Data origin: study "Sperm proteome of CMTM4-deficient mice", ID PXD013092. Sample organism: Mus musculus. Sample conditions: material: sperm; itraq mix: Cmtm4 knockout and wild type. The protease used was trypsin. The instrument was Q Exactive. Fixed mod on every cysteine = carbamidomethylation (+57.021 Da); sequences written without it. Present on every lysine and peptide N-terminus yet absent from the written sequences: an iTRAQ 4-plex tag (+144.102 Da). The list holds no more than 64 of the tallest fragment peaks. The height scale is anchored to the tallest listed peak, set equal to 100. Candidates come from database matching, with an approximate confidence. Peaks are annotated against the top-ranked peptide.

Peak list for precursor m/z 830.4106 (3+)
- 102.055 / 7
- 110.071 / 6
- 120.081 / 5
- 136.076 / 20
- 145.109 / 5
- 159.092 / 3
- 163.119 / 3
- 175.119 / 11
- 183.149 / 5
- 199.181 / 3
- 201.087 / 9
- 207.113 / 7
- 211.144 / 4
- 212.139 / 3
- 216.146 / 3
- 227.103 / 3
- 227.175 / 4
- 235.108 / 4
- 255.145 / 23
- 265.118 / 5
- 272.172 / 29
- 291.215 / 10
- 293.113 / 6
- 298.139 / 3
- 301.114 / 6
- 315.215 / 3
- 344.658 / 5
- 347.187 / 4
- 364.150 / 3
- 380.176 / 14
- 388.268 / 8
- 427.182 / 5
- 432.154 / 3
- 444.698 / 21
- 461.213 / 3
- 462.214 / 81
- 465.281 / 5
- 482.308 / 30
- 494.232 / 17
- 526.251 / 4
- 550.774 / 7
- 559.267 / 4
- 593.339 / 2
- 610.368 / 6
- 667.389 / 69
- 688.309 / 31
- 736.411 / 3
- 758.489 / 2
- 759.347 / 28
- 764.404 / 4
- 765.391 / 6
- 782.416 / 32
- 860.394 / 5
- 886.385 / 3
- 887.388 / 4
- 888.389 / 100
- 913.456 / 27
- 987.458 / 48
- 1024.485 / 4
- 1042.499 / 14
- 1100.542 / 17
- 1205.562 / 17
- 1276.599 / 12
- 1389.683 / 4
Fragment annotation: 175.119 = y1, 272.172 = y2, 482.308 = y4, 610.368 = y5, 667.389 = y6, 782.416 = y7, 913.456 = y8, 1042.499 = y9, 1205.562 = y10, 1276.599 = y11, 1389.683 = y12, 216.146 = b1, 347.187 = b2, 462.214 = b3, 559.267 = b4, 688.309 = b5, 759.347 = b6, 888.389 = b7, 987.458 = b8, 1100.542 = b9, 255.145 = y2-17, 465.281 = y4-17, 593.339 = y5-17, 765.391 = y7-17, 1024.485 = y9-18, 860.394 = a7, 183.149 = internal-PL-28, 199.181 = internal-LL-28, 201.087 = internal-EA, 207.113 = internal-AY-28, 211.144 = internal-PL, 227.103 = internal-PE, 227.175 = internal-LL, 235.108 = internal-AY, 265.118 = internal-YE-28, 293.113 = internal-YE, 298.139 = internal-PEA, 301.114 = internal-N(+0.98)GQ, 364.150 = internal-AYE, 427.182 = internal-PEAE, 432.154 = internal-MN(+0.98)GQ, 526.251 = internal-PEAEV, 102.055 = immonium E, 136.076 = immonium Y, 145.109 = whole tag
Assignment: AMDPEAEVLLAYEMN(+0.98)GQPLPR
Assignment confidence: 99%
Formula: C106[13C]3H173N26[15N]O35S2
From protein: Sulfite oxidase, mitochondrial (Suox, Q8R086)
Protein positions: 340-360